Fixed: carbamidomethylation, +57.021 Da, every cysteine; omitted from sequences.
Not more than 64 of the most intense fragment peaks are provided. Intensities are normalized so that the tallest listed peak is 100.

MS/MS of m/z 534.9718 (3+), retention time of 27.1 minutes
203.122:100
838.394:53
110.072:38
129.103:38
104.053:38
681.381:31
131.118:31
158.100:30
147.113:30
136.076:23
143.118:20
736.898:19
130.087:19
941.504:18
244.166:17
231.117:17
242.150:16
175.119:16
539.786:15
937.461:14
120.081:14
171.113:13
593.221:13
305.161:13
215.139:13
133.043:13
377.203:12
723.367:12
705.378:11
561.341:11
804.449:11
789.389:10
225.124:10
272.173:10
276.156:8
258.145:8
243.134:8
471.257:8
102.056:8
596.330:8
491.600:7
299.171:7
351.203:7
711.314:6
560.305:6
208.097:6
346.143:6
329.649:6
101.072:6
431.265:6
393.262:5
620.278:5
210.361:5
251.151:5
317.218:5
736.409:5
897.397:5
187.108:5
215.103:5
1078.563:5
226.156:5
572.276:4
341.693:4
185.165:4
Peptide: no confident match

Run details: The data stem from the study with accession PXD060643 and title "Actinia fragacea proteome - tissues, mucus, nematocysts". Organism: Actinia fragacea. Sample conditions: extract: SDT buffer protein extract, trypsin digest. The proteins had been digested by trypsin. Instrument used: Q Exactive HF. Fragmentation used: HCD.